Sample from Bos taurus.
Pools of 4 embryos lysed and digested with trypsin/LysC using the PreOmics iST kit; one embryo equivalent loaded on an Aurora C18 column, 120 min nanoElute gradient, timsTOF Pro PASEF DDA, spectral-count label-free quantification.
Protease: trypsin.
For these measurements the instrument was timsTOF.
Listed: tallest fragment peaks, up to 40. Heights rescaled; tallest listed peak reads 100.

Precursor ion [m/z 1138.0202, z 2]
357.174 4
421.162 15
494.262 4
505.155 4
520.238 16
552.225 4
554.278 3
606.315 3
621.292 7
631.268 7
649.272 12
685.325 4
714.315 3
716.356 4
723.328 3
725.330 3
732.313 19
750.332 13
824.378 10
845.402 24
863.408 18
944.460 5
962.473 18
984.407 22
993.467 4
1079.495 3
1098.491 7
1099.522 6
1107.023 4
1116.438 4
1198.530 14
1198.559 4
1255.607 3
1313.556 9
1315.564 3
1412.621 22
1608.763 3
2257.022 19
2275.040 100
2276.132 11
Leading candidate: EYQVETIVDTLC[Carbamidomethyl]TNM[Oxidation]LSDK, probability 99%
PTMs: carbamidomethylation on C12 and oxidation on M15
Formula: C95H155N23O37S2
Calculated mass: 2274.0396 Da
Share of listed intensity explained: 76%
Bonds covered: 10 of 18
Protein match: Cullin-associated NEDD8-dissociated protein 1 (CAND1, A7MBJ5)
Protein positions: 81-99
Protein's organism: Bos taurus
Order not shown by the fragments: E1-Q3, T10-L11, N14-K19
Annotated peaks: 357.174 is internal-QVE | 421.162 is b3 | 520.238 is b4 | 631.268 is b5-H2O | 649.272 is b5 | 723.328 is y6 | 732.313 is b6-H2O | 750.332 is b6 | 824.378 is y7 | 845.402 is b7-H2O | 863.408 is b7 | 944.460 is b8-H2O | 962.473 is b8 | 984.407 is y8 | 1079.495 is y9-H2O | 1198.530 is y10 | 1313.556 is y11 | 1412.621 is y12 | 1608.763 is y14-H2O | 2275.040 is precursor